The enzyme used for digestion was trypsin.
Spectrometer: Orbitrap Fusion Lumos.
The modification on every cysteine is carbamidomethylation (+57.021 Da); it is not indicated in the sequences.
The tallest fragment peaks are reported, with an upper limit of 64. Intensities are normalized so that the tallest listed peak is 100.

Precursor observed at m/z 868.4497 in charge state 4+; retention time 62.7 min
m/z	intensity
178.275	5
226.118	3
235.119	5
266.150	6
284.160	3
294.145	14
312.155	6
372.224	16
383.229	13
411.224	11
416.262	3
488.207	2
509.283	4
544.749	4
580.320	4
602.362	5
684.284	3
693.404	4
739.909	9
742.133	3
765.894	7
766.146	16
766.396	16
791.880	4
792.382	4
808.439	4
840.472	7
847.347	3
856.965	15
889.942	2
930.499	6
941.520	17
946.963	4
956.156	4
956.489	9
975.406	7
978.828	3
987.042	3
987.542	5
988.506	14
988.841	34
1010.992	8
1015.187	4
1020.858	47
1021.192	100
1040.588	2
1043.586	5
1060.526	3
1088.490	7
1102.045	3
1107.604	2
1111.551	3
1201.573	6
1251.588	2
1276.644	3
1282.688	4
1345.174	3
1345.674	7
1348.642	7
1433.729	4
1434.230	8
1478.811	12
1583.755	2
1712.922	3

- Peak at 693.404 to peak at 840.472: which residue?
  The difference is 147.068, which corresponds to phenylalanine (F), residue mass 147.068.

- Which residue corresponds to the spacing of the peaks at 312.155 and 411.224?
  With a residue mass of 99.068, valine (V) matches the gap of 99.069.

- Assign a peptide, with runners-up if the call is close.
  (pyro)-QTVVPPPMCTYQLLFPHPVNQVTFLAHPQK, probability 99%

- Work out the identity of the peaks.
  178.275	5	?
226.118	3	int PQ
235.119	5	int PH
266.150	6	?
284.160	3	a3
294.145	14	b3-H2O
312.155	6	b3
372.224	16	y3
383.229	13	a4
411.224	11	b4
416.262	3	?
488.207	2	?
509.283	4	y4
544.749	4	?
580.320	4	y5
602.362	5	?
684.284	3	int PPPMCT
693.404	4	y6
739.909	9	y13²⁺
742.133	3	?
765.894	7	?
766.146	16	?
766.396	16	?
791.880	4	?
792.382	4	?
808.439	4	y14²⁺
840.472	7	y7
847.347	3	?
856.965	15	y15²⁺
889.942	2	?
930.499	6	y16²⁺
941.520	17	y8
946.963	4	?
956.156	4	y24³⁺
956.489	9	y24³⁺ isotope
975.406	7	?
978.828	3	?
987.042	3	y17²⁺
987.542	5	y17²⁺ isotope
988.506	14	y25³⁺
988.841	34	y25³⁺ isotope
1010.992	8	?
1015.187	4	?
1020.858	47	y26³⁺
1021.192	100	y26³⁺ isotope
1040.588	2	y9
1043.586	5	y18²⁺
1060.526	3	?
1088.490	7	?
1102.045	3	?
1107.604	2	y19²⁺
1111.551	3	?
1201.573	6	?
1251.588	2	?
1276.644	3	?
1282.688	4	y11
1345.174	3	?
1345.674	7	?
1348.642	7	?
1433.729	4	y24²⁺
1434.230	8	y24²⁺ isotope
1478.811	12	y13
1583.755	2	?
1712.922	3	y15